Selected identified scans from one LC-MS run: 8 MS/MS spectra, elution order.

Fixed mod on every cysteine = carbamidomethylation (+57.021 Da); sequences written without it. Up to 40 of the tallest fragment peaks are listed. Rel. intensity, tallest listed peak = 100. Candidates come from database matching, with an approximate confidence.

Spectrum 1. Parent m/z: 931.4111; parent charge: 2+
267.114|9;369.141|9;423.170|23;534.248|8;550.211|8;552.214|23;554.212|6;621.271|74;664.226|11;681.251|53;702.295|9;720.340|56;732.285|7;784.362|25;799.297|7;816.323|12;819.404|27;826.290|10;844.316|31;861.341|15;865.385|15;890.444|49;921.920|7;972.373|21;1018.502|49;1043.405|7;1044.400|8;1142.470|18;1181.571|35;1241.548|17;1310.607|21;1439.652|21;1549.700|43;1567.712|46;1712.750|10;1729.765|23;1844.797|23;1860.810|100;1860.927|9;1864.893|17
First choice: MYQEEYQAVVSEEEK, 99%
Fragment annotation: 621.271 is y(5); 720.340 is y(6); 681.251 is b(5); 890.444 is y(8); 1018.502 is y(9); 1567.712 is y(13); 1549.700 is y(13)-H2O; 1181.571 is y(10); 844.316 is b(6); 819.404 is y(7); 784.362 is y(13)²⁺; 552.214 is b(4); 423.170 is b(3); 1439.652 is y(12); 972.373 is b(7); 1310.607 is y(11); 1142.470 is b(9); 1241.548 is b(10); 816.323 is a(6); 664.226 is b(5)-NH3; 1712.750 is y(14)-H2O; 267.114 is a(2); 1044.400 is b(8) M+1; 550.211 is internal YQEE; 1043.405 is b(8)

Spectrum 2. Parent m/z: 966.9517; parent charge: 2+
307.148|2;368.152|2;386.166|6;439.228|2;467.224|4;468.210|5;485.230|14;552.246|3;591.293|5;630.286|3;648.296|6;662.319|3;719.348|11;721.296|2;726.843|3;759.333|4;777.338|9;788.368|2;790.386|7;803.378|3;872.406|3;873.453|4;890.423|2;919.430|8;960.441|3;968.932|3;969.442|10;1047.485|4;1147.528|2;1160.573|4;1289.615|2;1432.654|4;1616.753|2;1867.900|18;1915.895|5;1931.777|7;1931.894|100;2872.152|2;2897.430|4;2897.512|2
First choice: NTQNVSEIQEAGAQGVCK, 99%
Fragment annotation: 719.348 is y(7); 919.430 is y(9); 790.386 is y(8); 591.293 is y(5); 1047.485 is y(10); 1160.573 is y(11); 662.319 is y(6); 1289.615 is y(12); 307.148 is y(2)

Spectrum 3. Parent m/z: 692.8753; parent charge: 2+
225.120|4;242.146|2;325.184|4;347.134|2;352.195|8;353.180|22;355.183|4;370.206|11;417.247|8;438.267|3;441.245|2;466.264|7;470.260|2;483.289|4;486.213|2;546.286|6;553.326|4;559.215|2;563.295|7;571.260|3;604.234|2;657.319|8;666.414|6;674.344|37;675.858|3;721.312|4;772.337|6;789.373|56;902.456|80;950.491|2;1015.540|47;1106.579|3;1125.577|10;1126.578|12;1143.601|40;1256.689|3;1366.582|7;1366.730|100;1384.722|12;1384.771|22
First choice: QIQILDQELER, 99%
Fragment annotation: 902.456 is y(7); 789.373 is y(6); 1015.540 is y(8); 1143.601 is y(9); 674.344 is y(5); 353.180 is b(3)-NH3; 1126.578 is y(9)-NH3; 370.206 is b(3); 1125.577 is y(9)-H2O; 352.195 is b(3)-H2O; 417.247 is y(3); 657.319 is y(5)-NH3; 466.264 is b(4)-NH3; 563.295 is y(9)-H2O²⁺; 772.337 is y(6)-NH3; 546.286 is y(4); 483.289 is b(4); 225.120 is b(2)-NH3; 1256.689 is y(10); 950.491 is b(8)-H2O; 470.260 is internal QILD; 242.146 is b(2)

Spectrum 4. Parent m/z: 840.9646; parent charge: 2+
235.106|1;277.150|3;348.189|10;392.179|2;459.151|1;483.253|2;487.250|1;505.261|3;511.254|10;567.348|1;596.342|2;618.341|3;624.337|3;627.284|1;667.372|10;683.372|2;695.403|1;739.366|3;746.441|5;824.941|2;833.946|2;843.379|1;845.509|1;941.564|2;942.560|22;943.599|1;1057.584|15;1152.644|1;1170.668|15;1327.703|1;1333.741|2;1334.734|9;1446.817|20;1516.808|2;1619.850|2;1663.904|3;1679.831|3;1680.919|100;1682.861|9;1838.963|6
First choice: SFIYIDPVKIEQTK, 99%
Fragment annotation: 1680.919 is precursor; 942.560 is y(8); 1446.817 is y(12); 1170.668 is y(10); 1057.584 is y(9); 667.372 is y(11)²⁺; 511.254 is b(4); 348.189 is b(3); 746.441 is y(6); 624.337 is b(5); 505.261 is y(4); 618.341 is y(5); 739.366 is b(6); 392.179 is internal YID; 1333.741 is y(11); 596.342 is a(5); 1516.808 is b(13)-H2O; 487.250 is y(4)-H2O; 235.106 is b(2); 567.348 is internal PVKIE; 845.509 is y(7); 695.403 is internal PVKIEQ

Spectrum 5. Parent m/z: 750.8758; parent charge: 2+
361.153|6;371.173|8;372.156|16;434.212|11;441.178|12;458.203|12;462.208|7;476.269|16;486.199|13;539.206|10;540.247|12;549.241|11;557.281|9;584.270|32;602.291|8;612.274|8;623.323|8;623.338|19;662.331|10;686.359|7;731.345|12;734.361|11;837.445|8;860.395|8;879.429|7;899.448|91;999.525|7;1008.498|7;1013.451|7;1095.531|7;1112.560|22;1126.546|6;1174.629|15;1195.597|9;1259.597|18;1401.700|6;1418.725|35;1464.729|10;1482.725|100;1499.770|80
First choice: QIM[+15.9949]NVFEFDTIK, 90%
Fragment annotation: 899.448 is y(7); 1112.560 is y(9); 623.338 is y(5); 1259.597 is y(10); 476.269 is y(4); 372.156 is b(3)-NH3; 486.199 is b(4)-NH3; 731.345 is b(6)-H2O; 1195.597 is y(10)-CH4SO; 371.173 is b(3)-H2O; 860.395 is b(7)-H2O; 602.291 is b(5); 1095.531 is y(9)-NH3; 361.153 is internal M[+15.9949]NV

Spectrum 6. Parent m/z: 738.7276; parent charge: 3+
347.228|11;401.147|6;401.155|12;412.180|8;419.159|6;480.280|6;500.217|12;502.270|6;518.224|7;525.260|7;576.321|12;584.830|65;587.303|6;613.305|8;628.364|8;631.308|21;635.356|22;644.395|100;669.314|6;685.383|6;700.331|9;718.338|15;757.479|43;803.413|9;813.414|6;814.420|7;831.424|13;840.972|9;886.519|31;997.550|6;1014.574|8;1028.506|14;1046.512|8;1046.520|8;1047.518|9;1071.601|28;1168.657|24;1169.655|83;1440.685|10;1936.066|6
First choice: MEGTVLSLNTPGQELPTVTVK, 99%
Fragment annotation: 644.395 is y(6); 584.830 is y(11)²⁺; 757.479 is y(7); 886.519 is y(8); 1071.601 is y(10); 1168.657 is y(11); 635.356 is y(12)²⁺; 631.308 is b(6); 718.338 is b(7); 1028.506 is b(10)-H2O; 831.424 is b(8); 500.217 is b(5)-H2O; 576.321 is y(11)-NH3²⁺; 347.228 is y(3); 1440.685 is b(14)-NH3; 1047.518 is b(10) M+1; 700.331 is b(7)-H2O; 613.305 is b(6)-H2O; 1014.574 is y(9); 1046.520 is b(10); 412.180 is internal PGQE; 518.224 is b(5); 814.420 is b(8)-H2O M+1; 419.159 is b(4); 1936.066 is y(19)-H2O; 813.414 is b(8)-H2O; 997.550 is y(9)-NH3; 401.147 is b(4)-H2O

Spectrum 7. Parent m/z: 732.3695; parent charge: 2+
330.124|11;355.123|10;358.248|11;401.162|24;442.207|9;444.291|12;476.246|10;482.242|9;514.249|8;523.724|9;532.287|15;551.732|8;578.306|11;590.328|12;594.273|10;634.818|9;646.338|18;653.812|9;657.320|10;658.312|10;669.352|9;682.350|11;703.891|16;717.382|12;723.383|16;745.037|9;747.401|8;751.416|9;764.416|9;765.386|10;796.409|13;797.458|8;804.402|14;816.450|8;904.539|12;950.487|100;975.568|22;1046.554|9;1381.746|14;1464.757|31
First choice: DDVALPGFAHFFK, 90%
Fragment annotation: 950.487 is y(8); 401.162 is b(4); 532.287 is y(9)²⁺; 796.409 is y(6); 330.124 is b(3); 578.306 is y(4); 1046.554 is y(9)-NH3; 514.249 is b(5)

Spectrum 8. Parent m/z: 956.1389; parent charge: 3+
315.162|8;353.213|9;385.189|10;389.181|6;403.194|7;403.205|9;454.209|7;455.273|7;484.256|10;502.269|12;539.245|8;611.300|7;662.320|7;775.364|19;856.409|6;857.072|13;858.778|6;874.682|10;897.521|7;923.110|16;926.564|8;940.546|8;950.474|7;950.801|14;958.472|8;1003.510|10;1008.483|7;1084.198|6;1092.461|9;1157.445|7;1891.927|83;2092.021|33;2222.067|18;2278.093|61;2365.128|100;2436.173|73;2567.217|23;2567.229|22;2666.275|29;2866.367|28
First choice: VTVMASGESLPIIMDTVDSSTGHYTVR, 90%
Fragment annotation: 2365.128 is y(22); 1891.927 is y(17); 2436.173 is y(23); 2278.093 is y(21); 2092.021 is y(19); 2666.275 is y(25); 2567.217 is y(24); 775.364 is b(8); 923.110 is y(26)³⁺; 950.801 is precursor-NH3³⁺ M+1; 502.269 is b(5); 484.256 is b(5)-H2O; 611.300 is y(11)²⁺; 950.474 is precursor-NH3³⁺; 856.409 is y(24)³⁺

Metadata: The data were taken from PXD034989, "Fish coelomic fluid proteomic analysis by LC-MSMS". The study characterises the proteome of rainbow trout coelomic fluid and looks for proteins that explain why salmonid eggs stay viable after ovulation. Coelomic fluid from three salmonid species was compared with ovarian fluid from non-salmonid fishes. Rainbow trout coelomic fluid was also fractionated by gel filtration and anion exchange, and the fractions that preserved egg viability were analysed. Enzyme used for proteolysis: trypsin. These spectra were measured on timsTOF Pro.